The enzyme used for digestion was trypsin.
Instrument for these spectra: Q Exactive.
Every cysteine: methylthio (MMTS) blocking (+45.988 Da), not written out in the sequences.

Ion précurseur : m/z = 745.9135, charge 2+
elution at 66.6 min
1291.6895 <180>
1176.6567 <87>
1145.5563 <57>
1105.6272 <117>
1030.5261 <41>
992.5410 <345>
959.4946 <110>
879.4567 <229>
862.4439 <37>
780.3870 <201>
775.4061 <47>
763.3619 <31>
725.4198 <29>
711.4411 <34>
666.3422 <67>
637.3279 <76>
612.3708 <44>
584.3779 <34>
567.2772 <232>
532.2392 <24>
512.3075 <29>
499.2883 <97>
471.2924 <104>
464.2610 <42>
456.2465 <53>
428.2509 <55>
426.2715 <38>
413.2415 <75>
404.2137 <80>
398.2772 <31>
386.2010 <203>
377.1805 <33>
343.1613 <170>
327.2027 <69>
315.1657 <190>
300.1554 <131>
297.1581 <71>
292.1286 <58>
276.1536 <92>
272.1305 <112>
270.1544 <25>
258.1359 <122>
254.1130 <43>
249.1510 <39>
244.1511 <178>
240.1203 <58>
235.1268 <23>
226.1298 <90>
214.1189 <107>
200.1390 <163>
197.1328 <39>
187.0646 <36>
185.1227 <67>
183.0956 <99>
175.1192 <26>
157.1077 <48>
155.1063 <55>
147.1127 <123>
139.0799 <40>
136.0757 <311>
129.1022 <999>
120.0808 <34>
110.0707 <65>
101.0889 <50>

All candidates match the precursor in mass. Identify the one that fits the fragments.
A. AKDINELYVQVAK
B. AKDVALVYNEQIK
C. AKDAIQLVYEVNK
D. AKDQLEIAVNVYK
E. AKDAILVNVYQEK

Candidate E, AKDAILVNVYQEK.

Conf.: very strong
Labelled peaks:
147.1127 y1
276.1536 y2
404.2137 y3
567.2772 y4
666.3422 y5
780.3870 y6
879.4567 y7
992.5410 y8
1105.6272 y9
1176.6567 y10
1291.6895 y11
200.1390 b2
315.1657 b3
386.2010 b4
499.2883 b5
612.3708 b6
711.4411 b7
413.2415 b8++
129.1022 y1-H2O
763.3619 y6-NH3
297.1581 b3-H2O
471.2924 a5
584.3779 a6
214.1189 internal-VN
292.1286 internal-YQ
300.1554 internal-DAI
327.2027 internal-LVN
377.1805 internal-NVY
426.2715 internal-LVNV
428.2509 internal-KDAI
136.0757 Y immonium